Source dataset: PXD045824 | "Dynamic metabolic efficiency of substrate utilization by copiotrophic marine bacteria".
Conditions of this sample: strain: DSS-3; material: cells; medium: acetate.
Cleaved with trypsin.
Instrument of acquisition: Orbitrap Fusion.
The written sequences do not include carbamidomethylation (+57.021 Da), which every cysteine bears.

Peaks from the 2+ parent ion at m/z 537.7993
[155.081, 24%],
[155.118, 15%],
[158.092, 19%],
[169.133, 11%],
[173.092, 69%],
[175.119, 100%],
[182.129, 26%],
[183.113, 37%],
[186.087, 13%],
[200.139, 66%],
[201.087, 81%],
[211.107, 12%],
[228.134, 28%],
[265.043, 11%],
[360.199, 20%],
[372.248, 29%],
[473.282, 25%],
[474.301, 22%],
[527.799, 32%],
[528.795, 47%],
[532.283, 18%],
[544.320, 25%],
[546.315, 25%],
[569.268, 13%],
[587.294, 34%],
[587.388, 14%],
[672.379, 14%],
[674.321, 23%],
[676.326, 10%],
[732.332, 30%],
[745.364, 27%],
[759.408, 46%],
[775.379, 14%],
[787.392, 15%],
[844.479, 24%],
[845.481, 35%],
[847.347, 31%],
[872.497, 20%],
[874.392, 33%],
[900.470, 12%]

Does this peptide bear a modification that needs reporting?
No, nothing to report.

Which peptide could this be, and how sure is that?
ESDRLSVLR
Chance of being right: 99%

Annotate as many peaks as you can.
* 175.119 = y1
* 528.795 = precursor-H2O²⁺
* 372.248 = y6²⁺
* 473.282 = y8²⁺
* 474.301 = y4
* 158.092 = y1-NH3
* 787.392 = b7
* 587.388 = y5
* 900.470 = b8

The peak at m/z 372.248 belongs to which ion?
Assignment for m/z 372.248: y6²⁺, i.e. the last 6 residues (RLSVLR), charge 2+.